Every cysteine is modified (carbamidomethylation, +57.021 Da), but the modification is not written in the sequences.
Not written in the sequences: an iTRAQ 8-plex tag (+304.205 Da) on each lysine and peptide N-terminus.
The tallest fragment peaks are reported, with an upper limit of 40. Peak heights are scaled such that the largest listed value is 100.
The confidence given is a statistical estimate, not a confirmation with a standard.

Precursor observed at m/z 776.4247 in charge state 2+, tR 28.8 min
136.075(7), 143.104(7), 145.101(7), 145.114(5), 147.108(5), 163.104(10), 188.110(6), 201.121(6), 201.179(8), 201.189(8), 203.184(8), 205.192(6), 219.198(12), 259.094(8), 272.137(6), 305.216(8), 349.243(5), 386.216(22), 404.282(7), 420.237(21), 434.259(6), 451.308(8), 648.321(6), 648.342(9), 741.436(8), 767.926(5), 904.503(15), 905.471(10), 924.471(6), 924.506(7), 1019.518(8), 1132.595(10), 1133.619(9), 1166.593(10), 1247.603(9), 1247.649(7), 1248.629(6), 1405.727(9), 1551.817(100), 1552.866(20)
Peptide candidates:
* DLDYLIEPNR (confidence 99%)
Mods: only the fixed ones | Formula: C62[13C]7H110N17[15N]O22 | Calculated monoisotopic mass: 1550.8247 Da | Precursor error: +6.5 ppm | Explained intensity: 28% | Backbone bonds with an ion: 6 of 9
Assignments: 136.08 is imm Y, 272.14 is y2-NH3, 305.22 is whole tag, 386.22 is y3, 420.24 is b1, 648.34 is b3, 741.44 is y6, 904.50 is y7, 924.51 is b5, 1019.52 is y8, 1132.60 is y9

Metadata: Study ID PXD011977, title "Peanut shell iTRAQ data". Derived from Arachis hypogaea. Sample conditions: run type: fraction series; material: shell; extract: high-pH reversed-phase peptide fraction; itraq channels: mixed treatment conditions. The peptides come from proteins digested with trypsin. What were the spectra measured on? TripleTOF 5600.